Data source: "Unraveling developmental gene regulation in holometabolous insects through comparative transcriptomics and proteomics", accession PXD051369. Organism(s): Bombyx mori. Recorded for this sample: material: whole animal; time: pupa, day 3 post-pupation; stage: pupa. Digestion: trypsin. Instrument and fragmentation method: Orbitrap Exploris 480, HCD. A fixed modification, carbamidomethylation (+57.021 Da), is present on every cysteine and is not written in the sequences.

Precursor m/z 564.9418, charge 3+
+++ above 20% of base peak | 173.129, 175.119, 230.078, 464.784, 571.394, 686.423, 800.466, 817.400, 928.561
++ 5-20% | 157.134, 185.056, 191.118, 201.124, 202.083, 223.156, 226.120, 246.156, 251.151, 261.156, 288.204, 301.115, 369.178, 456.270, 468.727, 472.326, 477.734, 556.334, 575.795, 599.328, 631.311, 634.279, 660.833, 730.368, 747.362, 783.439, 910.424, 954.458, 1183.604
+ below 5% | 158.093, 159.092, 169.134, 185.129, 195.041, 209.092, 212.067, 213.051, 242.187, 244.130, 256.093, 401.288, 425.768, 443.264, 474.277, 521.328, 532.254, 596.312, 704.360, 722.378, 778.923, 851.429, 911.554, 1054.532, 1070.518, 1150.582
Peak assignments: y(1)-NH3 158.093; y(1) 175.119; a(2) 202.083; b(2)-H2O 212.067; b(2)-NH3 213.051; b(2) 230.078; b(3) 301.115; y(8)-H2O 2+ 468.727; y(8) 2+ 477.734; y(10) 2+ 575.795; y(5) 599.328; y(11)-H2O 2+ 631.311; y(6) 730.368; y(7) 817.400; y(8) 954.458; y(10) 1150.582
Sequences that fit:
1) DNAIEPVHSMPNVNR (confident, 99%)
Mods: none | Formula: C70H113N23O24S | Calculated monoisotopic mass: 1691.8050 Da | Cleavages seen: 8 of 14 | Precursor neutral mass: 1691.804 Da
Further peaks fit a co-eluting peptide: SLKNDVALLR, charge 2, m/z 564.84; its peaks: b(2) 201.124; y(2) 288.204; y(3) 401.288; b(4) 443.264; y(4) 472.326; y(5) 571.394; y(6) 686.423; y(7) 800.466; y(8) 928.561